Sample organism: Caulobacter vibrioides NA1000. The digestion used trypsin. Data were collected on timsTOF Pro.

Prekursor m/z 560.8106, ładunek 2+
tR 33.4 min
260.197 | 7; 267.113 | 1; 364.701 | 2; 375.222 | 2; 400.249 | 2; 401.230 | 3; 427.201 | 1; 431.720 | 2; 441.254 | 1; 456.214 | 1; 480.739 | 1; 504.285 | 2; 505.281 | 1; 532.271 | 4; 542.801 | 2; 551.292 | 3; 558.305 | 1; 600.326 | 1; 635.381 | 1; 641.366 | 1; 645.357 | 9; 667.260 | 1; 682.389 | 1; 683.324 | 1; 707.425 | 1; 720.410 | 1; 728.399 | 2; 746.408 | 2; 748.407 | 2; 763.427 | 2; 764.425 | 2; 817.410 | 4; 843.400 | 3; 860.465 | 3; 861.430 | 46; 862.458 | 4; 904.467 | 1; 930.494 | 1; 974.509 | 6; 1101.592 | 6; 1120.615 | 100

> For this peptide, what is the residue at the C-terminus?
K, that is, lysine.

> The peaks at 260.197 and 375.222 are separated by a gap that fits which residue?
The step is 115.025; aspartate (D) has residue mass 115.027 and matches it.

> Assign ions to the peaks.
[(260.197, "y2 +IK"), (375.222, "y3 +D"), (401.230, "b3 +RML"), (532.271, "b4 +M"), (645.357, "b5 +L"), (746.408, "b6 +T"), (861.430, "b7 +D"), (974.509, "b8 +I"), (728.399, "b6-H2O"), (364.701, "b6-H2O²⁺"), (1120.615, "precursor")]

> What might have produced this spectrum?
RMLMLTDIK
Conf.: 99%

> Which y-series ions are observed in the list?
y2 and y3.